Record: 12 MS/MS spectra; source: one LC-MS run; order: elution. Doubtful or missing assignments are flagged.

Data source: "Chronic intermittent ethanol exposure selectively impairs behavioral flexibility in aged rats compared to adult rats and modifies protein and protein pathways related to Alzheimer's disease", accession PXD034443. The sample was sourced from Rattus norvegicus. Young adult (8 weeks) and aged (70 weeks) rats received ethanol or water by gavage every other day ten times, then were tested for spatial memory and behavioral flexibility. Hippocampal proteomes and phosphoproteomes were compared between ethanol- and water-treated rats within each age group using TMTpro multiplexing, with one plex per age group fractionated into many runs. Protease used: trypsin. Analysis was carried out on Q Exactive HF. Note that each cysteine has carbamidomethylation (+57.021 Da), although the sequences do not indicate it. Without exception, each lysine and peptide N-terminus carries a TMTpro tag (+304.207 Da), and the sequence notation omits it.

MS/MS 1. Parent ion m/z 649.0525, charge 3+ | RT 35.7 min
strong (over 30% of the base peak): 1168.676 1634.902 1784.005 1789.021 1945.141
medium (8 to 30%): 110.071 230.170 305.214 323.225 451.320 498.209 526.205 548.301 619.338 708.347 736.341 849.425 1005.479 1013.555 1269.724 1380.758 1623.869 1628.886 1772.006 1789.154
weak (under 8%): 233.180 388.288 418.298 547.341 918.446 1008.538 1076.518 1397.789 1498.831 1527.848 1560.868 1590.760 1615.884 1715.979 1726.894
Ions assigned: [(451.320, "y1+ +K"), (1527.848, "y7+"), (418.298, "b1+ +I"), (547.341, "b2+ +E"), (1945.141, "p+"), (305.214, "intact tag")]
Candidates:
* IEKQEEEK 0.90

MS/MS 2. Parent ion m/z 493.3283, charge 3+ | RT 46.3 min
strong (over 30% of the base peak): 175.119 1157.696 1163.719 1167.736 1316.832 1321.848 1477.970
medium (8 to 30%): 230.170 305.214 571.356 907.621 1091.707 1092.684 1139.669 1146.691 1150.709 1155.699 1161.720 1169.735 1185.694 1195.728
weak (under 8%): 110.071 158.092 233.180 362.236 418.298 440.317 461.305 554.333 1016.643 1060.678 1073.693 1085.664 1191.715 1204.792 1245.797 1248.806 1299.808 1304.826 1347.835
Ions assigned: [(175.119, "y1+ +R"), (571.356, "y5+"), (1060.678, "y7+ +GK"), (418.298, "b1+ +L"), (907.621, "b3+ +GK"), (1091.707, "b5+ +PS"), (1204.792, "b6+ +L"), (158.092, "y1-NH3+"), (554.333, "y5-NH3+"), (1073.693, "b5-H2O+"), (1477.970, "p+"), (305.214, "intact tag")]
Candidates:
* LGKPSLVR 0.99

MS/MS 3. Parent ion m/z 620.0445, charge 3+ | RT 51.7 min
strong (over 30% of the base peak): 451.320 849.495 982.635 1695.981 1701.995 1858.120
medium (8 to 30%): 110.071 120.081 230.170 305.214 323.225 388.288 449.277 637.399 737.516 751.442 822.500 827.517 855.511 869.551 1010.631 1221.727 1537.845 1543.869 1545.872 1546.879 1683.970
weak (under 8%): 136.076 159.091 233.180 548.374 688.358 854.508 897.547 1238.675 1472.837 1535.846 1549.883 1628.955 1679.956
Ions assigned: [(451.320, "y1+ +K"), (637.399, "y2+ +W"), (751.442, "y3+ +N"), (737.516, "b1+ +K"), (897.547, "b2+ +C"), (449.277, "b2++"), (1010.631, "b3+ +I"), (1221.727, "b5+ +PN"), (869.551, "a2+"), (982.635, "a3+"), (1858.120, "p+"), (159.091, "W immonium"), (305.214, "intact tag")]
Candidates:
* KCIPNWK 0.99

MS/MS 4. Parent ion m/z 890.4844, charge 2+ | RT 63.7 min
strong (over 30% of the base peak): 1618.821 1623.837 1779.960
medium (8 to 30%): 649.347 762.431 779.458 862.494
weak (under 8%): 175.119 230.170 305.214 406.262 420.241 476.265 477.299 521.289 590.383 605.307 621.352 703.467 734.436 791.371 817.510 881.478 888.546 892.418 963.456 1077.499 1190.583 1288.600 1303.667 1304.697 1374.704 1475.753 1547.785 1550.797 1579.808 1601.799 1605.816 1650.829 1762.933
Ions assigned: [(175.119, "y1+ +R"), (476.265, "y4+ +VAM"), (605.307, "y5+ +E"), (791.371, "y7+ +GE"), (892.418, "y8+ +T"), (963.456, "y9+ +A"), (1077.499, "y10+ +N"), (1190.583, "y11+ +I"), (1303.667, "y12+ +L"), (1374.704, "y13+ +A"), (406.262, "b1+ +T"), (477.299, "b2+ +A"), (590.383, "b3+ +L"), (703.467, "b4+ +I"), (817.510, "b5+ +N"), (888.546, "b6+ +A"), (1304.697, "b10+"), (881.478, "p-H2O++"), (1779.960, "p+"), (305.214, "intact tag")]
Candidates:
* TALINATGEEVAMR 0.99

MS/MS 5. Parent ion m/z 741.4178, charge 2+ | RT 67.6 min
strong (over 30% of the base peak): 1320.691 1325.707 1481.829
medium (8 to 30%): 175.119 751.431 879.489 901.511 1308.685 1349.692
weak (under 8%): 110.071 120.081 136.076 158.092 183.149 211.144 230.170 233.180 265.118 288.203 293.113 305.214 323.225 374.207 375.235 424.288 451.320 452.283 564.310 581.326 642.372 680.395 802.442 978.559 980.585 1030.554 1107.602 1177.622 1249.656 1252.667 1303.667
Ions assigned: [(175.119, "y1+ +R"), (288.203, "y2+ +L"), (375.235, "y3+ +S"), (802.442, "y7+"), (901.511, "y8+ +V"), (1030.554, "y9+ +E"), (452.283, "b1+ +F"), (581.326, "b2+ +E"), (680.395, "b3+ +V"), (751.431, "b4+ +A"), (879.489, "b5+ +Q"), (978.559, "b6+ +V"), (1107.602, "b7+ +E"), (158.092, "y1-NH3+"), (424.288, "a1+"), (1481.829, "p+"), (120.081, "F immonium"), (305.214, "intact tag")]
Candidates:
* FEVAQVESLR 0.99

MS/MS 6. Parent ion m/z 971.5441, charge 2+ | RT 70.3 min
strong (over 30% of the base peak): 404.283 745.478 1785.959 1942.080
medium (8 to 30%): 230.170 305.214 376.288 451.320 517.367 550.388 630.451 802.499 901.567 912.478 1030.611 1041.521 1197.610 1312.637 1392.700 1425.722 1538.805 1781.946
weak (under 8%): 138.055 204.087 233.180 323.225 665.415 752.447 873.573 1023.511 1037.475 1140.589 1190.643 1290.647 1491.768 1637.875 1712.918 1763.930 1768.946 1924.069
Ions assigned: [(451.320, "y1+ +K"), (550.388, "y2+ +V"), (665.415, "y3+ +D"), (752.447, "y4+ +S"), (912.478, "y5+ +C"), (1041.521, "y6+ +E"), (1140.589, "y7+ +V"), (1197.610, "y8+ +G"), (1312.637, "y9+ +D"), (1425.722, "y10+ +I"), (1538.805, "y11+ +L"), (404.283, "b1+ +V"), (517.367, "b2+ +L"), (630.451, "b3+ +I"), (745.478, "b4+ +D"), (802.499, "b5+ +G"), (901.567, "b6+ +V"), (1030.611, "b7+ +E"), (1190.643, "b8+ +C"), (1392.700, "b10+ +SD"), (1491.768, "b11+ +V"), (1023.511, "y6-H2O+"), (376.288, "a1+"), (873.573, "a6+"), (1942.080, "p+"), (305.214, "intact tag")]
Candidates:
* VLIDGVECSDVK 0.99

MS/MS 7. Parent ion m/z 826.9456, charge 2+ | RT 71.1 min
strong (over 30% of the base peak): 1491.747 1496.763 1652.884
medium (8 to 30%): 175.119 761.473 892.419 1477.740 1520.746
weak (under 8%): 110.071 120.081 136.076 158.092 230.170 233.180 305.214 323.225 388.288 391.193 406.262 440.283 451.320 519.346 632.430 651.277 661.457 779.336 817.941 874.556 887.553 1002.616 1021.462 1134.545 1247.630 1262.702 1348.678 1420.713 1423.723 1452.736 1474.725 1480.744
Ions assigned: [(175.119, "y1+ +R"), (391.193, "y3+ +SE"), (651.277, "y5+ +ME"), (779.336, "y6+ +Q"), (892.419, "y7+ +L"), (1021.462, "y8+ +E"), (1134.545, "y9+ +L"), (1247.630, "y10+ +L"), (406.262, "b1+ +T"), (519.346, "b2+ +L"), (632.430, "b3+ +L"), (761.473, "b4+ +E"), (874.556, "b5+ +L"), (1002.616, "b6+ +Q"), (1262.702, "b8+ +ME"), (158.092, "y1-NH3+"), (817.941, "p-H2O++"), (1652.884, "p+"), (305.214, "intact tag")]
Candidates:
* TLLELQMESER 0.99

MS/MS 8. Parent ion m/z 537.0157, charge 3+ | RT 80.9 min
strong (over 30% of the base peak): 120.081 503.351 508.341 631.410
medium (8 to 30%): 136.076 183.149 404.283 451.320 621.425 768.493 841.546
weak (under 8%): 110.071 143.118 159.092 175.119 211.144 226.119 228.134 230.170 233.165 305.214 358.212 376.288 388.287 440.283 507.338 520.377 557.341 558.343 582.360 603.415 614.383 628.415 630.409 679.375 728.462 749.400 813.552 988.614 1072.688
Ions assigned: [(451.320, "y1+ +K"), (508.341, "y2+ +G"), (621.425, "y3+ +L"), (768.493, "y4+ +F"), (404.283, "b1+ +V"), (503.351, "b2+ +V"), (631.410, "b3+ +Q"), (728.462, "b4+ +P"), (841.546, "b5+ +I"), (988.614, "b6+ +F"), (614.383, "b3-NH3+"), (376.288, "a1+"), (603.415, "a3+"), (813.552, "a5+"), (183.149, "int. PI-CO"), (211.144, "int. PI"), (226.119, "int. QP"), (228.134, "int. VQ"), (358.212, "int. PIF"), (120.081, "F immonium"), (305.214, "intact tag")]
Candidates:
* VVQPIFLGK 0.99

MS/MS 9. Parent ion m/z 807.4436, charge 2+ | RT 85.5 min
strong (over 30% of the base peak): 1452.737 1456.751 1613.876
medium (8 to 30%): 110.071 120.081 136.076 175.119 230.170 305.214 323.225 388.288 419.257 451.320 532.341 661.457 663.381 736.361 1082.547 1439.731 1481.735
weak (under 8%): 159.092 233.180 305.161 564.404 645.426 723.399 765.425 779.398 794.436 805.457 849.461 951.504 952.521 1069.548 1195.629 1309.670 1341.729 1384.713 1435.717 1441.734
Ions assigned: [(175.119, "y1+ +R"), (765.425, "y7+"), (951.504, "y8+ +W"), (1082.547, "y9+ +M"), (1195.629, "y10+ +L"), (419.257, "b1+ +N"), (532.341, "b2+ +L"), (663.381, "b3+ +M"), (849.461, "b4+ +W"), (1069.548, "b6+ +YG"), (1613.876, "p+"), (136.076, "Y immonium"), (159.092, "W immonium"), (305.214, "intact tag")]
Candidates:
* NLMWYGVLGTR 0.99
Looks chimeric with: NILCFPIK (2+, m/z 806.99): y1+ 451.320, y2+ 564.404, b3+ 645.426, y3+ 661.457, b4+ 805.457, b5+ 952.521

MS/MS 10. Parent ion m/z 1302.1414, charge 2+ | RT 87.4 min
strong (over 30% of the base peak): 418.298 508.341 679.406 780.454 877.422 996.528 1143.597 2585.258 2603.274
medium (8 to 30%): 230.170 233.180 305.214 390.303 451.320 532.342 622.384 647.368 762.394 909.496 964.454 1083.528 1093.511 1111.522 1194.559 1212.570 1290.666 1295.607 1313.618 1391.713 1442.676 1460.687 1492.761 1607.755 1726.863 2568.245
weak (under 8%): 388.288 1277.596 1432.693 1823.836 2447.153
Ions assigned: [(451.320, "y1+ +K"), (508.341, "y2+ +G"), (622.384, "y3+ +N"), (679.406, "y4+ +G"), (780.454, "y5+ +T"), (909.496, "y6+ +E"), (996.528, "y7+ +S"), (1143.597, "y8+ +F"), (1290.666, "y9+ +F"), (1391.713, "y10+ +T"), (1492.761, "y11+ +T"), (1726.863, "y13+ +SF"), (418.298, "b1+ +I"), (532.342, "b2+ +N"), (647.368, "b3+ +D"), (762.394, "b4+ +D"), (877.422, "b5+ +D"), (964.454, "b6+ +S"), (1111.522, "b7+ +F"), (1212.570, "b8+ +T"), (1313.618, "b9+ +T"), (1460.687, "b10+ +F"), (1607.755, "b11+ +F"), (1823.836, "b13+ +SE"), (1194.559, "b8-H2O+"), (1295.607, "b9-H2O+"), (1442.676, "b10-H2O+"), (390.303, "a1+"), (1083.528, "a7+"), (1432.693, "a10+"), (2603.274, "p+"), (305.214, "intact tag")]
Candidates:
* INDDDSFTTFFSETGNGK 0.99

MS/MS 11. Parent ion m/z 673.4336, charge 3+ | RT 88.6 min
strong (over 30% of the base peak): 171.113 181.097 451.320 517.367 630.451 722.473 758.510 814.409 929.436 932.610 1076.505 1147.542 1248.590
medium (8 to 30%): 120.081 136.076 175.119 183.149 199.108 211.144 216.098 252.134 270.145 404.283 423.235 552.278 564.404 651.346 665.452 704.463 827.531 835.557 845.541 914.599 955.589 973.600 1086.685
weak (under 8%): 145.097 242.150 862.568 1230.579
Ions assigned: [(451.320, "y1+ +K"), (564.404, "y2+ +L"), (665.452, "y3+ +T"), (722.473, "y4+ +G"), (835.557, "y5+ +I"), (932.610, "y6+ +P"), (404.283, "b1+ +V"), (517.367, "b2+ +I"), (630.451, "b3+ +I"), (758.510, "b4+ +Q"), (845.541, "b5+ +S"), (973.600, "b6+ +Q"), (1086.685, "b7+ +L"), (704.463, "y4-H2O+"), (914.599, "y6-H2O+"), (827.531, "b5-H2O+"), (955.589, "b6-H2O+"), (171.113, "int. IG"), (183.149, "int. LP-CO"), (211.144, "int. LP"), (216.098, "int. QS"), (242.150, "int. IQ")]
Candidates:
* VIIQSQLPIGTLK 0.50
* VILQSQLPIGTLK 0.50
I/L variants: identical fragment masses.

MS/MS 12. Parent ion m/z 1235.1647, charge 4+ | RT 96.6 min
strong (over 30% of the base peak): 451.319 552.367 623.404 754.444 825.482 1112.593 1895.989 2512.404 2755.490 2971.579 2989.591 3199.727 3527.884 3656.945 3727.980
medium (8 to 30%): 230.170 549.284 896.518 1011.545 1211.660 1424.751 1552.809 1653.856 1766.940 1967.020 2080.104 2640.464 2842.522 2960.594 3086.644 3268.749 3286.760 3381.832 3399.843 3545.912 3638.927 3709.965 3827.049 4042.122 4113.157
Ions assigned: [(451.319, "y1+ +K"), (552.367, "y2+ +T"), (623.404, "y3+ +A"), (754.444, "y4+ +M"), (825.482, "y5+ +A"), (896.518, "y6+ +A"), (1011.545, "y7+ +D"), (1112.593, "y8+ +T"), (1211.660, "y9+ +V"), (549.284, "b2+ +ED"), (3527.884, "b23+"), (4042.122, "b28+"), (4113.157, "b29+ +A"), (2080.104, "y17-NH3+"), (2842.522, "y21-NH3+"), (2971.579, "b18-NH3+"), (3268.749, "b21-NH3+"), (3381.832, "b22-NH3+"), (3638.927, "b24-NH3+"), (3709.965, "b25-NH3+")]
Candidates:
* EDQKGQEQTIEALKQDSFPISLEQAVTDAAMATK 0.90